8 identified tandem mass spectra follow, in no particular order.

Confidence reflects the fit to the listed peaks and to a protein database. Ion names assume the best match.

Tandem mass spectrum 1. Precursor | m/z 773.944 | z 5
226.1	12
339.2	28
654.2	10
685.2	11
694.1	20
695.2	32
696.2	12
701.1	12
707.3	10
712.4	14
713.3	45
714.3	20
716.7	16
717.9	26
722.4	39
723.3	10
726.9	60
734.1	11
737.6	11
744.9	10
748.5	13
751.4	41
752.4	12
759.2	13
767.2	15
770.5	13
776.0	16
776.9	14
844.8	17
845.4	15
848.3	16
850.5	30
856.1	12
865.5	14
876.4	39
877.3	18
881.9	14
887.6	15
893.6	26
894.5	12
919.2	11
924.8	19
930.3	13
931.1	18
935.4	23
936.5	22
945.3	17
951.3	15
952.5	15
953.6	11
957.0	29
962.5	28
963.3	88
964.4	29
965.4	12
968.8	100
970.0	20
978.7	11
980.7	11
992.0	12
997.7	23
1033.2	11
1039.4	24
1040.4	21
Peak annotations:
339.2	y3 +PSK(+8.01)
751.4	y7
865.5	y8 +N
952.5	y9 +S
1039.4	y10 +S
980.7	y19^2+
968.8	y27^3+
713.3	b7
876.4	b8 +Y
963.3	b9 +S
726.9	b20^3+
695.2	b7-18
945.3	b9-18
654.2	y6 or y19^3+
935.4	y9-17 or a9
997.7	b18^2+ or y28^3+
696.2	b7-18 M+1
714.3	b7 M+1
752.4	y7 M+1
877.3	b8 M+1
953.6	y9 M+1
964.4	b9 M+1
Interpretation: ER(+10.01)DGGTSYSPQENSHNHSALHSSNSHSSNPSNNPSK(+8.01), 99%

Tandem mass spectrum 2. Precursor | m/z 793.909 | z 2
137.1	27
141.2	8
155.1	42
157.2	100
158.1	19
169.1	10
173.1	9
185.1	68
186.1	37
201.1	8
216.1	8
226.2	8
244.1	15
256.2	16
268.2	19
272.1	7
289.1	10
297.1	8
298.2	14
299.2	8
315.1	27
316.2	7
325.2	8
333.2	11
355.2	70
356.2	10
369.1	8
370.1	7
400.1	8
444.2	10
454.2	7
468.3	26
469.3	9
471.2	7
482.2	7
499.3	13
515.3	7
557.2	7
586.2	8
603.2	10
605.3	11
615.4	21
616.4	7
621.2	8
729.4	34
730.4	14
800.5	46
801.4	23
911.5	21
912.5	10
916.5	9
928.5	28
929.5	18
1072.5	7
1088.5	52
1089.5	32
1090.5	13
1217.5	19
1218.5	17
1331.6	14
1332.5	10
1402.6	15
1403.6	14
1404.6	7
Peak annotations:
155.1	y1 +K(+8.01)
268.2	y2 +I
355.2	y3 +S
468.3	y4 +I
615.4	y5 +F
729.4	y6 +N
800.5	y7 +A
928.5	y8 +Q
1088.5	y9 +C(+57.02)
1217.5	y10 +E
1331.6	y11 +N
1402.6	y12 +A
185.1	b2 +AI
256.2	b3 +A
370.1	b4 +N
499.3	b5 +E
137.1	y1-18
911.5	y8-17
482.2	b5-17
157.2	a2
471.2	a5
356.2	y3 M+1
469.3	y4 M+1
616.4	y5 M+1
730.4	y6 M+1
801.4	y7 M+1
912.5	y8-17 M+1
929.5	y8 M+1
1089.5	y9 M+1
1218.5	y10 M+1
1332.5	y11 M+1
1403.6	y12 M+1
Interpretation: AIANEC(+57.02)QANFISIK(+8.01), 99%

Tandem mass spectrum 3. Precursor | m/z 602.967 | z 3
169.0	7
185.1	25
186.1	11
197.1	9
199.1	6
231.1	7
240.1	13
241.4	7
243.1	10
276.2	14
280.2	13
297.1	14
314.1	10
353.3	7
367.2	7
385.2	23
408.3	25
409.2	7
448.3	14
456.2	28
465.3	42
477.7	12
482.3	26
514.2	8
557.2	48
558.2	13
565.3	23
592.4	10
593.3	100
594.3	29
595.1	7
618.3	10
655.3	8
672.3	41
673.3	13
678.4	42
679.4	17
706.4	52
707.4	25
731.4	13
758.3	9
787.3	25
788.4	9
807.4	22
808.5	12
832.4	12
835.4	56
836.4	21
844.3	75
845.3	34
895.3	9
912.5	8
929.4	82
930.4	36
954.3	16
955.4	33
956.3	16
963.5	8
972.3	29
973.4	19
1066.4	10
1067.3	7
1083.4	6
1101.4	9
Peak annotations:
185.1	y1 +R(+10.01)
314.1	y2 +E
385.2	y3 +A
456.2	y4 +A
557.2	y5 +T
672.3	y6 +D
787.3	y7 +D
844.3	y8 +G
972.3	y9 +Q
1101.4	y10 +E
280.2	b2 +R(+10.01)L
408.3	b3 +Q
465.3	b4 +G
593.3	b5 +Q
706.4	b6 +L
835.4	b7 +E
963.5	b8 +Q
482.3	b8^2+
367.2	y3-18
655.3	y6-17
477.7	y9-18^2+
1083.4	y10-18
565.3	a5
678.4	a6
807.4	a7
297.1	y2-17 or b5^2+
409.2	b3 M+1
558.2	y5 M+1
594.3	b5 M+1
673.3	y6 M+1
707.4	b6 M+1
788.4	y7 M+1
836.4	b7 M+1
845.3	y8 M+1
973.4	y9 M+1
Interpretation: R(+10.01)LQGQLEQGDDTAAER(+10.01), 99%

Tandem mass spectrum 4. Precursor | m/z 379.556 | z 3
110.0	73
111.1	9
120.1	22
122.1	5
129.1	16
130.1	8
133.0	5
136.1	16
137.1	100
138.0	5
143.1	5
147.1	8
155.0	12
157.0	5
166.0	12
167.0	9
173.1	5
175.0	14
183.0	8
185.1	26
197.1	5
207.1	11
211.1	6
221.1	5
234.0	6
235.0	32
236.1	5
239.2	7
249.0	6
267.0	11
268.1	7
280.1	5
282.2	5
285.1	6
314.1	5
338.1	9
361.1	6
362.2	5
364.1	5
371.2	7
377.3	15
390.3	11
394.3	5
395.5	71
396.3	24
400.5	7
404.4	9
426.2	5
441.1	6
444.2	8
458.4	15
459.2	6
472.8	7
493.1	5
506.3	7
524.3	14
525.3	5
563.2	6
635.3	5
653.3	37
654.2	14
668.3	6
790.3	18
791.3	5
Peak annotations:
185.1	y1 +R(+10.01)
524.3	y4 +EPL
653.3	y5 +E
790.3	y6 +H
444.2	y7^2+ +P
377.3	y3-18
506.3	y4-18
635.3	y5-18
395.5	y6^2+ or y3
110.0	H immonium
525.3	y4 M+1
654.2	y5 M+1
791.3	y6 M+1
Interpretation: LK(+8.01)PHEEPLR(+10.01), 99%

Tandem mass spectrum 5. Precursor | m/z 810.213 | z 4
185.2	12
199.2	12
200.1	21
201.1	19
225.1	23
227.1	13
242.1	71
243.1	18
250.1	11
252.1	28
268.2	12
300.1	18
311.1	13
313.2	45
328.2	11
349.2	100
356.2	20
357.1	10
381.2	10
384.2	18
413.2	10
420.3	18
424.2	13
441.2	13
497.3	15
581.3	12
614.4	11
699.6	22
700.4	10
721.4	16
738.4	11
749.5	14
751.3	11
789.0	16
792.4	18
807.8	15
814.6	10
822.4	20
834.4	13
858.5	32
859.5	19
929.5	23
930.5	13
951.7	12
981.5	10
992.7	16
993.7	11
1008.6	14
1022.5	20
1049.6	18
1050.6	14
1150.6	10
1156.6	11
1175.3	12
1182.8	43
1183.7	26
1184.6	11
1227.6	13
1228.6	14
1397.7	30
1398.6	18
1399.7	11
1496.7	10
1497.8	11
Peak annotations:
252.1	y2 +PK(+8.01)
349.2	y3 +P
420.3	y4 +A
721.4	y7 +MGI
792.4	y8 +A
929.5	y9 +H
1156.6	y11 +NL
1227.6	y12 +A
614.4	y12^2+
1397.7	y14 +GL
699.6	y14^2+
814.6	y16^2+ +MV
992.7	y20^2+
1182.8	y24^2+
789.0	y24^3+
242.1	b2 +IQ
313.2	b3 +A
441.2	b4 +Q
738.4	b7 +LAL
225.1	b2-17
424.2	b4-17
413.2	a4
930.5	y9 M+1
1398.6	y14 M+1
Interpretation: IQAQLALK(+8.01)PGLIGNANMVGLANLHAMGIAPPK(+8.01), 99%

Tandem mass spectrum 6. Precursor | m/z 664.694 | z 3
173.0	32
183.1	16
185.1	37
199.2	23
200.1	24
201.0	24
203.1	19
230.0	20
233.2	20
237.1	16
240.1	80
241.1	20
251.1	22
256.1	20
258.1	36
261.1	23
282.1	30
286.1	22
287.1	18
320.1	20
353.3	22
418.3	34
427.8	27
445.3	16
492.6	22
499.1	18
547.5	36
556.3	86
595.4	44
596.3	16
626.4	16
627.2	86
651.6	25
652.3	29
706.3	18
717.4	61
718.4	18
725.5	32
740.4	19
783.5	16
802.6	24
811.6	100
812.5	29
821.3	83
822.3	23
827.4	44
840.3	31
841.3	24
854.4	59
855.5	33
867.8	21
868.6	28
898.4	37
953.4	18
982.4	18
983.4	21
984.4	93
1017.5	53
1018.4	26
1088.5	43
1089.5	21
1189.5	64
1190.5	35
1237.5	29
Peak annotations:
185.1	y1 +R(+10.01)
282.1	y2 +P
418.3	y3 +K(+8.01)
717.4	y6 +GLE
854.4	y7 +H
427.8	y7^2+
1017.5	y8 +Y
1088.5	y9 +A
1189.5	y10 +T
595.4	y10^2+
652.3	y11^2+ +L
725.5	y12^2+ +F
811.6	y14^2+ +GD
258.1	b3 +GSL
240.1	b3-18
353.3	b4-18
718.4	y6 M+1
855.5	y7 M+1
1018.4	y8 M+1
1089.5	y9 M+1
1190.5	y10 M+1
Interpretation: GSLLGDFLTAYHGLEK(+8.01)PR(+10.01), 99%

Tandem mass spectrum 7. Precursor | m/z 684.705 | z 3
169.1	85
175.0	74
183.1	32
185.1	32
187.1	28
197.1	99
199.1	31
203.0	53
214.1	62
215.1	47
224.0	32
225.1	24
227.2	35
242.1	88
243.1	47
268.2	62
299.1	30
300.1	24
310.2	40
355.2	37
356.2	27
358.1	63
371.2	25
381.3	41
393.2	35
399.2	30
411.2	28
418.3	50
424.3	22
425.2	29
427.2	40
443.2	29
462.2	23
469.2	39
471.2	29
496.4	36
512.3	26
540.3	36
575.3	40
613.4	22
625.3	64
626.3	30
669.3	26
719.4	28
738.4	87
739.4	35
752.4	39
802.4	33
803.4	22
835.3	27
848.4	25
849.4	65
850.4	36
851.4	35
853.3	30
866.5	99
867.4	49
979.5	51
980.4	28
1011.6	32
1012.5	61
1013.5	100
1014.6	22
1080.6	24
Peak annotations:
268.2	y2 +IK(+8.01)
381.3	y3 +I
496.4	y4 +D
625.3	y5 +E
738.4	y6 +L
866.5	y7 +Q
979.5	y8 +L
1080.6	y9 +T
203.0	b2 +MA
399.2	b4 +PV
512.3	b5 +I
613.4	b6 +T
848.4	y7-18
853.3	b8-18
175.0	a2
371.2	a4
626.3	y5 M+1
739.4	y6 M+1
867.4	y7 M+1
980.4	y8 M+1
Interpretation: MAPVITEETTLQLEDIIK(+8.01), 99%

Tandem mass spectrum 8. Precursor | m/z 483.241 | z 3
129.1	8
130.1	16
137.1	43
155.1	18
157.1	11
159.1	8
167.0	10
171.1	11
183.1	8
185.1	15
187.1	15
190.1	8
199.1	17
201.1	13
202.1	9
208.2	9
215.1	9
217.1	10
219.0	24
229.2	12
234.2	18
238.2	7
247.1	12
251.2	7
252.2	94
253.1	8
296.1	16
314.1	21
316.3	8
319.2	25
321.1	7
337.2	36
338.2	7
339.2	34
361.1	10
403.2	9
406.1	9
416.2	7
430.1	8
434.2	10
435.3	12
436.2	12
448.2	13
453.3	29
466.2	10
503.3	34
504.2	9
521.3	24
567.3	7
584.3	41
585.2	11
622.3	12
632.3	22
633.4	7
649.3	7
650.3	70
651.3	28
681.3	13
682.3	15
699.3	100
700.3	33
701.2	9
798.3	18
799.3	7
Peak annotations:
155.1	y1 +K(+8.01)
252.2	y2 +P
339.2	y3 +S
453.3	y4 +N
584.3	y5 +M
699.3	y6 +D
798.3	y7 +V
208.2	b2 +K(+8.01)A
337.2	b3 +E
434.2	b4 +P
521.3	b5 +S
650.3	b6 +E
137.1	y1-18
234.2	y2-18
321.1	y3-18
435.3	y4-18
436.2	y4-17
567.3	y5-17
682.3	y6-17
190.1	b2-18
319.2	b3-18
416.2	b4-18
503.3	b5-18
632.3	b6-18
585.2	y5 M+1
633.4	b6-18 M+1
651.3	b6 M+1
700.3	y6 M+1
799.3	y7 M+1
Interpretation: K(+8.01)AEPSEVDMNSPK(+8.01), 99%

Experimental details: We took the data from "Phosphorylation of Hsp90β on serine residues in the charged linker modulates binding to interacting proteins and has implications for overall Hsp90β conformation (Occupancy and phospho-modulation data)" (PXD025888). Material from Homo sapiens was analysed. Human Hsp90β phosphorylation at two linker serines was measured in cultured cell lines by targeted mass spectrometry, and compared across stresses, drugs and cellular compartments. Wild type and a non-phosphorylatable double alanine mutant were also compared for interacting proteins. Recorded on Orbitrap Fusion. MS2 resolution: low (0.5 m/z tolerance).